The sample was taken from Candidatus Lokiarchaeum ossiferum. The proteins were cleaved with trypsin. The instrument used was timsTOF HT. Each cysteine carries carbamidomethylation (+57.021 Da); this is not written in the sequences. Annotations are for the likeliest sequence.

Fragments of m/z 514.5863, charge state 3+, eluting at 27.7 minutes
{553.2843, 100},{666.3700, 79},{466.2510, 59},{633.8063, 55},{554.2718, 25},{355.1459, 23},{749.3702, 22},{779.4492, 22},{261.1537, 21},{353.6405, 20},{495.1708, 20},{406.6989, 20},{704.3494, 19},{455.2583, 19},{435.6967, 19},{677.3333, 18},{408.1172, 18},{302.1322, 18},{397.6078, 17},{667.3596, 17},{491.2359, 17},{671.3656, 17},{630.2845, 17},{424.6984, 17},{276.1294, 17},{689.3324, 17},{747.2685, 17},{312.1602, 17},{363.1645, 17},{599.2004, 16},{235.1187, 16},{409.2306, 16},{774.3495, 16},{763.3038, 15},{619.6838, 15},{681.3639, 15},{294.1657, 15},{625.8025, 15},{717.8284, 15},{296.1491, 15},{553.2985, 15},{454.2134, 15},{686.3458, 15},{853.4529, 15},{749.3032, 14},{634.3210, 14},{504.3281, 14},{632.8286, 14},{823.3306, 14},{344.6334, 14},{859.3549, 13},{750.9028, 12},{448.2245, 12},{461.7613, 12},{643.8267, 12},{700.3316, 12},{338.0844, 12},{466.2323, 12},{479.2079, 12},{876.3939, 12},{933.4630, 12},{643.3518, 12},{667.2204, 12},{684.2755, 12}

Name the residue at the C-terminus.
That is arginine (R).

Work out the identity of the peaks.
409.23 y3; 466.25 y4; 553.28 y5; 666.37 y6; 779.45 y7; 633.81 y12++; 276.13 b2; 363.16 b3; 763.30 b7; 876.39 b8; 294.17 y2-H2O; 689.33 y13-NH3++; 859.35 b8-NH3

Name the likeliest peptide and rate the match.
FQSNDNGLISGPHR 0.99

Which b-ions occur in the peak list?
b2, b3, b7 and b8.

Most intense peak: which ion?
Identity of m/z 553.2843: y5 - the last 5 residues (SGPHR), charge 1+.